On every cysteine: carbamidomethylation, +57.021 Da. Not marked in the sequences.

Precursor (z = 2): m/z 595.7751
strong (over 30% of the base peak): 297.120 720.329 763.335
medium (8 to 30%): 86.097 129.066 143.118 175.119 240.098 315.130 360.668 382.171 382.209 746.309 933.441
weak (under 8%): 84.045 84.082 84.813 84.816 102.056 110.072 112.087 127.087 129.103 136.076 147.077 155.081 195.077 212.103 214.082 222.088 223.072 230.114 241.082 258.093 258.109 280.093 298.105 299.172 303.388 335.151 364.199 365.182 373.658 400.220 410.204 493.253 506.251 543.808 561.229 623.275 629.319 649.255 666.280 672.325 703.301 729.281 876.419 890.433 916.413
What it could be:
1. EQGLPCK(+43.01)CR	tentative
2. EQGIPCK(+43.01)CR	tentative
Precursor neutral mass: 1189.536 Da
Labelled peaks (best match): 84.045 -> Imm-E-H2O, 86.097 -> Imm-L/I, 102.056 -> a1+, 112.087 -> Imm-R-NH3, 175.119 -> y1+, 230.114 -> a2+, 240.098 -> b2-H2O+, 241.082 -> b2-NH3+, 258.093 -> int. PC, 258.109 -> b2+, 297.120 -> b3-H2O+, 298.105 -> b3-NH3+, 299.172 -> int. QGL, 315.130 -> b3+, 335.151 -> y2+, 373.658 -> y5-NH3++, 382.171 -> y5++, 410.204 -> b4-H2O+, 506.251 -> y3+, 649.255 -> y4-NH3+, 666.280 -> y4+, 746.309 -> y5-NH3+, 763.335 -> y5+, 876.419 -> y6+, 916.413 -> y7-NH3+, 933.441 -> y7+

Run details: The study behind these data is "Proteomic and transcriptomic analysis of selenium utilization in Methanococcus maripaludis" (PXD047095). Source organism: Methanococcus maripaludis. Sample details: strain: JJ (DSM 2067); genome: CP026606; material: cells; medium: McSe medium. The peptides come from proteins digested with trypsin. Instrument and fragmentation method: Q Exactive, HCD.